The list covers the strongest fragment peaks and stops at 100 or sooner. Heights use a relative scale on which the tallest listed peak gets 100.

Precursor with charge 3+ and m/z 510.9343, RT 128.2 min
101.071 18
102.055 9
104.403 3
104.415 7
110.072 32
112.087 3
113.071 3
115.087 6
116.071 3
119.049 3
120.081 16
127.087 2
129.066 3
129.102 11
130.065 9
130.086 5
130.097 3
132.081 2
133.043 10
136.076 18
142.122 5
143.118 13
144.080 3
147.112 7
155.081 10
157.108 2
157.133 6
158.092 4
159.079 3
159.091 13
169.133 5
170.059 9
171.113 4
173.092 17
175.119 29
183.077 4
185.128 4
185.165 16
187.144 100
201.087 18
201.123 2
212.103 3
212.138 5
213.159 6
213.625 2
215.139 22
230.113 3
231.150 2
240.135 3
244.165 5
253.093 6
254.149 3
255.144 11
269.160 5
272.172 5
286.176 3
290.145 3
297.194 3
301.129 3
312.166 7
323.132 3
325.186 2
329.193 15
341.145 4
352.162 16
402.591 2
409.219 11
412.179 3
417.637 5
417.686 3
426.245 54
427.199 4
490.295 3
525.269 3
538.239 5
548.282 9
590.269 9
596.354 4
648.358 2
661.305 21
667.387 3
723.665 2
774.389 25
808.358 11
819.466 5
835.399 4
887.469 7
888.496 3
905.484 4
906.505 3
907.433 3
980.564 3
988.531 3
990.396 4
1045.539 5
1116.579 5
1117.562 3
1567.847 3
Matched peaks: 175.12 = y1 +R | 290.15 = y2 +D | 427.20 = y3 +H | 590.27 = y4 +Y | 661.31 = y5 +A | 774.39 = y6 +L | 887.47 = y7 +I | 988.53 = y8 +T | 1045.54 = y9 +G | 1116.58 = y10 +A | 215.14 = b2 +TL | 286.18 = b3 +A | 157.11 = y1-H2O | 158.09 = y1-NH3 | 525.27 = b6-H2O | 187.14 = a2 | 212.10 = int. AGT-H2O | 230.11 = int. AGT | 102.06 = immonium E | 110.07 = immonium H | 112.09 = immonium R-NH3 | 136.08 = immonium Y
Ranking: {"TLAEAGTILAYHDR": 0.99}
Monoisotopic mass: 1529.7838 Da; Error: -1.8 ppm; Share of listed intensity explained: 38%; Backbone bonds with an ion: 12 of 13; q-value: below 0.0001; From protein: Phosphoribosylformylglycinamidine synthase (purL, A0ABR4RA34); Organism: Bordetella bronchiseptica; Measured neutral mass: 1529.781 Da

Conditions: The sample material stems from Bordetella bronchiseptica. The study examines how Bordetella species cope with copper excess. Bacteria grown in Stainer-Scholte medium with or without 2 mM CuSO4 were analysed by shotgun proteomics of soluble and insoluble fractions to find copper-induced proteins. Recorded for this sample: material: cells; medium: Stainer-Scholte medium. Enzyme: trypsin. Instrument: Q Exactive.